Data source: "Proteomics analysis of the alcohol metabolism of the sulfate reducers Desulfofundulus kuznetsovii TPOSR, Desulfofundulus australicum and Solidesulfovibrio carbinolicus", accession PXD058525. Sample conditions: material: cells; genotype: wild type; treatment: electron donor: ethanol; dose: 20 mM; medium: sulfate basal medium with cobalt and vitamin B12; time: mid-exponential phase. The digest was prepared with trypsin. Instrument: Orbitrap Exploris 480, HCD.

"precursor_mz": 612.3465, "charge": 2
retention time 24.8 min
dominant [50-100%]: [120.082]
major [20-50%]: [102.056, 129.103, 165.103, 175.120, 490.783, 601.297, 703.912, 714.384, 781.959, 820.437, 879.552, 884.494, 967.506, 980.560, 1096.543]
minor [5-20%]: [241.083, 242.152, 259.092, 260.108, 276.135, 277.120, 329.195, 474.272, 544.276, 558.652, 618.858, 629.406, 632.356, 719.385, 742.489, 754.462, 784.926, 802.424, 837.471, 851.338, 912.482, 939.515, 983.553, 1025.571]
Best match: SGVPEALLQPGR (90%)
Modified residues: none | Formula: C53H90N16O17 | Precursor error: +9.4 ppm | Matched intensity: 14% | Order not shown by the fragments: S1-V3, P4-E5, A6-Q9, P10-G11
Peaks accounted for:
ion	m/z
imm. E	102.056
y1	175.120
y3	329.195
y9^2+	490.783
y7	754.462
y9	980.560